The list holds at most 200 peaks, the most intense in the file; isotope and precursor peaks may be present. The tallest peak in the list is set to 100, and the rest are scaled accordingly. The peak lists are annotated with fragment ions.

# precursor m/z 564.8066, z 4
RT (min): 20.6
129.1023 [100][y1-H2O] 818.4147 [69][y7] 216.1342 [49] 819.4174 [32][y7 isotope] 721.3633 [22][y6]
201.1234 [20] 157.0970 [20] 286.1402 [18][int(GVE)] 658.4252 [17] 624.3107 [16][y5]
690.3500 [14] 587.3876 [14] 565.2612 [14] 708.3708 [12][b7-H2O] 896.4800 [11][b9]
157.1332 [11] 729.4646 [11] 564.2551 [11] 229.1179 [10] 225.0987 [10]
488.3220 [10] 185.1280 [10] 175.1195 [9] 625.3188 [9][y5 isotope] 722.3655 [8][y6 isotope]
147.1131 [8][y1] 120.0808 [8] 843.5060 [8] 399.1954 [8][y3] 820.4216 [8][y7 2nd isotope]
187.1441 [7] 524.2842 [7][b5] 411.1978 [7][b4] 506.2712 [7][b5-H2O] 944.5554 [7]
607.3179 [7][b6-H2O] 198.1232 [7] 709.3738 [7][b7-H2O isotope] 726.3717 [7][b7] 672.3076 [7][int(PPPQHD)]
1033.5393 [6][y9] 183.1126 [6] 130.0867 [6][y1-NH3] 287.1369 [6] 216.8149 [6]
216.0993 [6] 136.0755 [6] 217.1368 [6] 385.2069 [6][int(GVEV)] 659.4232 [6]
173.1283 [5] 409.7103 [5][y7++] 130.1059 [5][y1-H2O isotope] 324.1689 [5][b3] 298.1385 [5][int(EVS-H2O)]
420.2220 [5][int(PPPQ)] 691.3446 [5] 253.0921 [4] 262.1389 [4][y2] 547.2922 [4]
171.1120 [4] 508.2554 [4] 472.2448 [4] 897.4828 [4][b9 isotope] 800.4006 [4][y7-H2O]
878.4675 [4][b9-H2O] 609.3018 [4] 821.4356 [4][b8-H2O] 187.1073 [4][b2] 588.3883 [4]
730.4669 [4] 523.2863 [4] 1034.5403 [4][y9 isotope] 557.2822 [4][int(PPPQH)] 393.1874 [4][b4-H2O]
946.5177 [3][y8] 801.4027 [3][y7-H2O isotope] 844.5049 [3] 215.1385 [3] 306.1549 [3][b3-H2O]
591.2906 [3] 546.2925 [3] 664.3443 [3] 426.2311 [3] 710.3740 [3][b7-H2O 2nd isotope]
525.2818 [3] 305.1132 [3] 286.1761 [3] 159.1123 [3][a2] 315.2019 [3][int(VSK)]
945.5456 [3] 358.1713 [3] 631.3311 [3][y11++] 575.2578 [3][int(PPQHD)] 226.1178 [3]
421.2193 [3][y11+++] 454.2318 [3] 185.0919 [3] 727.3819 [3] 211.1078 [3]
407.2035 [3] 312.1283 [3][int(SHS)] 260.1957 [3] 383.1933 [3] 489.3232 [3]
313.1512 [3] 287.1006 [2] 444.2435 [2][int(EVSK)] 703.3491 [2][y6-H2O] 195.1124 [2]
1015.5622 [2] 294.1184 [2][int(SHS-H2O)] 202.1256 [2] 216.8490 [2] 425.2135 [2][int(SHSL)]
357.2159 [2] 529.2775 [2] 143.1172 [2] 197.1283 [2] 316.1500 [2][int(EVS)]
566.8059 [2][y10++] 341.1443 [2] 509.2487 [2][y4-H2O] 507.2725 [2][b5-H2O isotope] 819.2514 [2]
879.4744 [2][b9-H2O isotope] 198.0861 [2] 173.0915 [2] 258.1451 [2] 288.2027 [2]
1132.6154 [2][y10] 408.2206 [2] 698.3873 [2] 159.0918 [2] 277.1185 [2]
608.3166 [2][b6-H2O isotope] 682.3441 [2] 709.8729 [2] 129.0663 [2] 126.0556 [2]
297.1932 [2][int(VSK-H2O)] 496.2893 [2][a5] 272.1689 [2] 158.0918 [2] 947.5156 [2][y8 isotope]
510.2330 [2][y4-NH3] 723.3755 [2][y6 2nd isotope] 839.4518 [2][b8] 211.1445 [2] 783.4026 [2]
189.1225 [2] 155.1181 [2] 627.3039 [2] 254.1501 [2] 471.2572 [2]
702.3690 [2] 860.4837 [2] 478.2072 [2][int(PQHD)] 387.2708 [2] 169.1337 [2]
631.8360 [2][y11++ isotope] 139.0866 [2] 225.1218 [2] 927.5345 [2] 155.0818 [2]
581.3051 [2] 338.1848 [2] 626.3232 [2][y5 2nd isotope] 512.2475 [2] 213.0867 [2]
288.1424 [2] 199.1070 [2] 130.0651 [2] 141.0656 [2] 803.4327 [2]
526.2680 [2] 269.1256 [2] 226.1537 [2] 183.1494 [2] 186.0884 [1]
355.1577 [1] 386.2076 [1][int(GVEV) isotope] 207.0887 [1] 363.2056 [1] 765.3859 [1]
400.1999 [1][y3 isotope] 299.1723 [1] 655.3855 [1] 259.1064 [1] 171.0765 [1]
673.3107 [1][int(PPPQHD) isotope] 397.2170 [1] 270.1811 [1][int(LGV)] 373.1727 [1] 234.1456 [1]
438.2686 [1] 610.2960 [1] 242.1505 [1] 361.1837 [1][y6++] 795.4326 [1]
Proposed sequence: VSHSLTTLGVEVSKPPPQHDK 0.99
Mods: none; Theoretical neutral mass: 2255.1910 Da; Precursor mass error: +2.8 ppm; Explained intensity: 50%; Bond coverage: 17 of 20; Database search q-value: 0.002; Source protein: Lamina-associated polypeptide 2, isoforms alpha/zeta (Tmpo, Q61033); Organism: Mus musculus; Neutral mass: 2255.197 Da

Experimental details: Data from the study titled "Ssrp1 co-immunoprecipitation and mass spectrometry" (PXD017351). Organism: Mus musculus. The sample: strain: E14 embryonic stem cells; material: cells; treatment: control: 3HA tag only (empty pCAG-3HA); extract: anti-HA immunoprecipitation. Digested with trypsin. The spectra come from Q Exactive, and fragmentation was by HCD.